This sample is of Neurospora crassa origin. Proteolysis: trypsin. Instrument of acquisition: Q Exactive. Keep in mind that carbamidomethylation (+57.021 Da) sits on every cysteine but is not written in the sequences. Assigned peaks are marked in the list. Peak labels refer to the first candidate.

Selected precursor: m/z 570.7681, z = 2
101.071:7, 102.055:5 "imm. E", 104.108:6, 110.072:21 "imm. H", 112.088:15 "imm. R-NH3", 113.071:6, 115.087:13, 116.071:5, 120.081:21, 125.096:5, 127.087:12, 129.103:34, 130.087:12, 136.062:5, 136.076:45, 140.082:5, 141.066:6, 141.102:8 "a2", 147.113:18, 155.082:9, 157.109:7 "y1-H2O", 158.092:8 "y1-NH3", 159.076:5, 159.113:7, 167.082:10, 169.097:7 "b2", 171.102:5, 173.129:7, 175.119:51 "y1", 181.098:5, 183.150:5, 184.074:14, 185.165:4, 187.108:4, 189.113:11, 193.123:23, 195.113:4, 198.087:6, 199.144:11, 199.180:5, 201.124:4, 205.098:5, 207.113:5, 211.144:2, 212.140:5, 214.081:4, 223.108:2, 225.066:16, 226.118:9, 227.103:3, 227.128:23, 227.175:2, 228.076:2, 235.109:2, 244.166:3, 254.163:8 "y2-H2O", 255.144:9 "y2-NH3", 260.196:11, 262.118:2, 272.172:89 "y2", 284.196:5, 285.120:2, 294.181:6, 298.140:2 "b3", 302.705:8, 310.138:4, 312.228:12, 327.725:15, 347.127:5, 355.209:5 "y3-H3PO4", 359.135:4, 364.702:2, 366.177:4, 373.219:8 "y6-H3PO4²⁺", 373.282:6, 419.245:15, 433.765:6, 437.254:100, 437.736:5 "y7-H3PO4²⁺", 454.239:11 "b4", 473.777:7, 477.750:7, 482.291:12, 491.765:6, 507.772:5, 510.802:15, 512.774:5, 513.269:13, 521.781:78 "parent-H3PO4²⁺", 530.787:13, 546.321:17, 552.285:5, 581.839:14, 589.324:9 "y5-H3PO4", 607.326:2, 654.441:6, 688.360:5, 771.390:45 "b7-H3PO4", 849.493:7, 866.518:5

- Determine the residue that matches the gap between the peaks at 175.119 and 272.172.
  The gap amounts to 97.053; the matching residue is proline (P) at residue mass 97.053.

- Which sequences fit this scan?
  APERPHT(ph)PR (confident)

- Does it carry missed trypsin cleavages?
  Zero.

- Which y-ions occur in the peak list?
  y1 and y2.